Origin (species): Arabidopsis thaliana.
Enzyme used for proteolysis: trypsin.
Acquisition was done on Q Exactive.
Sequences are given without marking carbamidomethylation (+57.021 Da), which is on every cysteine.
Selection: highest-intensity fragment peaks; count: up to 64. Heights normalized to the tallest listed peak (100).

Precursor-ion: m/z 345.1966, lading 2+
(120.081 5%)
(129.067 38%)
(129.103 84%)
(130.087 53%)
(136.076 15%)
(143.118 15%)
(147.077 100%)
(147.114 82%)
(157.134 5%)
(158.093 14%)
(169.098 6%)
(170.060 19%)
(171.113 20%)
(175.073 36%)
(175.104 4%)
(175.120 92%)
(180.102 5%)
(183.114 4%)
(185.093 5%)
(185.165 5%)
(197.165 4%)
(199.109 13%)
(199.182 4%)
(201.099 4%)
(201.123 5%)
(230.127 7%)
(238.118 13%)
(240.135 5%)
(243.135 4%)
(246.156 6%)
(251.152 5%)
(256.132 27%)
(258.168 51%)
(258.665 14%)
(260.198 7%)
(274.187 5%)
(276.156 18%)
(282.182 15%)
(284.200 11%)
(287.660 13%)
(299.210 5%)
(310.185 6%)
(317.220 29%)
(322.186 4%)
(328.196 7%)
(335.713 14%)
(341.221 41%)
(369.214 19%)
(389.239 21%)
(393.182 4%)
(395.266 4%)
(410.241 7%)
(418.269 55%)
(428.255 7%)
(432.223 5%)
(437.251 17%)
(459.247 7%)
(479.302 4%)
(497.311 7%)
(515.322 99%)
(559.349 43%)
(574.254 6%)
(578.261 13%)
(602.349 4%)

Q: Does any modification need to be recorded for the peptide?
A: None.

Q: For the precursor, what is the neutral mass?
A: The neutral mass is 688.379 Da, from (m/z − 1.00728) × 2.

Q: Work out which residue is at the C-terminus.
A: Residue: lysine (K).

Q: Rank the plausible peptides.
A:
1) SSPTGLK (confidence 0.99)

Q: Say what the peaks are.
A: 147.077: a2, 515.322: y5, 129.103: y1-H2O, 147.114: y1, 418.269: y4, 130.087: y1-NH3, 258.168: y5++, 175.073: b2, 317.220: y3, 256.132: int PTG, 171.113: int GL, 369.214: int PTGL, 143.118: int GL-CO, 238.118: int PTG-H2O, 199.109: int PT, 260.198: y2, 497.311: y5-H2O, 299.210: y3-H2O, 185.093: int SP, 201.123: y4-NH3++, 602.349: y6

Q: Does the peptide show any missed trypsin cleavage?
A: The peptide contains none.

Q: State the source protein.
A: 3-hydroxyisobutyryl-CoA hydrolase-like protein 5 (At1g06550, Q9SHJ8), residues 276 to 282 (shared; other genes: 3).